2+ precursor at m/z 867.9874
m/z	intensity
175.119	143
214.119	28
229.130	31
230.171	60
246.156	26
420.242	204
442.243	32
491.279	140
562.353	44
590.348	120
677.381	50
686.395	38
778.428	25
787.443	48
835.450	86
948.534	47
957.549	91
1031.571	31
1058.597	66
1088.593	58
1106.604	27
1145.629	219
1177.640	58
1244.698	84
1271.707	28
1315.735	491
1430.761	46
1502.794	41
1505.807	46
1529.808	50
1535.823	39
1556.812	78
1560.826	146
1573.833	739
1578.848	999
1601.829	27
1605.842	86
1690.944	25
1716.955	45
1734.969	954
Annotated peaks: 175.119: y1; 246.156: y2; 686.395: y7; 787.443: y8; 957.549: y10; 1058.597: y11; 1145.629: y12; 1244.698: y13; 1315.735: y14; 420.242: b1; 491.279: b2; 590.348: b3; 677.381: b4; 778.428: b5; 835.450: b6; 948.534: b7; 1106.604: b9; 1177.640: b10; 229.130: y2-NH3; 442.243: y4-NH3; 1031.571: b8-H2O; 1088.593: b9-H2O; 562.353: a3; 1734.969: precursor; 214.119: internal-VN
Putative peptide: (+304.21)-DAVSTGLTGAVNVAR (almost certain, 99%)
Precursor error: +0.3 ppm | Matched intensity: 56% | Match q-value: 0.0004 | From protein: Perilipin-4 (PLIN4, Q96Q06) | Species: Homo sapiens | Residues the ladder does not order: V11-V13

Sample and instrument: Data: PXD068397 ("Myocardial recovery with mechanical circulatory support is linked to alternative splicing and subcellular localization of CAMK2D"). The biological material was derived from Homo sapiens. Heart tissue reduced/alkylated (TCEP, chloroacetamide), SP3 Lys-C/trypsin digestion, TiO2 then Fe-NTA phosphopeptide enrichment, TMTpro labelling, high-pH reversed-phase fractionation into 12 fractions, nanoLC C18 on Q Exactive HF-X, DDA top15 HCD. The digestion used trypsin. Spectra were acquired on Q Exactive HF-X. The peak lists were processed by MaxQuant, which moves fragments of known charge to their 1+ m/z.